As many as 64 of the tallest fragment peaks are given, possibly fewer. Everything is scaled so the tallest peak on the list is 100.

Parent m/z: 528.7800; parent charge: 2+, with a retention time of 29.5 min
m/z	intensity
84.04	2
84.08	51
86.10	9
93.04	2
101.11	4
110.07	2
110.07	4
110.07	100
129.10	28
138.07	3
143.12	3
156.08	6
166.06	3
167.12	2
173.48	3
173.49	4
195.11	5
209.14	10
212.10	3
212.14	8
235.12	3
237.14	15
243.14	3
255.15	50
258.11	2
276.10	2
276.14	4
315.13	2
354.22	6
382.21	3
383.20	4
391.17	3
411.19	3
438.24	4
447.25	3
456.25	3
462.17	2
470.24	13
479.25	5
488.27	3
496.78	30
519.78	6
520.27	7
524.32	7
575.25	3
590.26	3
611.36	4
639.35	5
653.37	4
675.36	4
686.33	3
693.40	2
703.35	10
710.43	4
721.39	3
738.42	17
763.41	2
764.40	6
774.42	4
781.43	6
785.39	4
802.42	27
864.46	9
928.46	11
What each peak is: 110.07: imm H, 84.08: imm K-NH3, 255.15: y2, 496.78: p-CH4SO++, 802.42: b7, 738.42: b7-CH4SO, 237.14: y2-H2O, 470.24: b8++, 928.46: y8, 703.35: b6, 864.46: y8-CH4SO, 86.10: imm L/I, 212.14: b2-CH4SO, 520.27: p-NH3++, 524.32: y5, 764.40: y7-NH3, 354.22: y3, 781.43: y7, 519.78: p-H2O++, 639.35: b6-CH4SO, 276.14: b2, 653.37: y6, 774.42: a7, 785.39: b7-NH3, 675.36: a6, 101.11: a1, 686.33: b6-NH3, 590.26: b5, 382.21: y7-H2O++, 315.13: internal-QEG, 276.10: internal-M(+15.99)Q, 763.41: y7-H2O, 258.11: internal-QE, 462.17: internal-M(+15.99)QEG, 84.04: imm E-H2O
Best hit: KM(+15.99)QEGIVHV (secure)
Monoisotopic mass: 1055.5434 Da; Bonds covered: 8 of 8; Protein match: Peroxisome proliferator-activated receptor alpha (PPARA, Q07869); Location: 399-407; Protein's organism: Homo sapiens; Measured neutral mass: 1055.545 Da

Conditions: The sample material stems from Homo sapiens. Sample conditions: run type: fraction series; strain: SK-N-MC expressing HLA-A*02:01; material: cells; health: Ewing sarcoma; treatment: interferon gamma; dose: 100 IU/mL; time: 24 h; extract: HLA class I peptides (bb7.2 immunoprecipitation); fraction: 6. Undigested sample; no protease applied. Spectra from Orbitrap Fusion, fragmentation method HCD.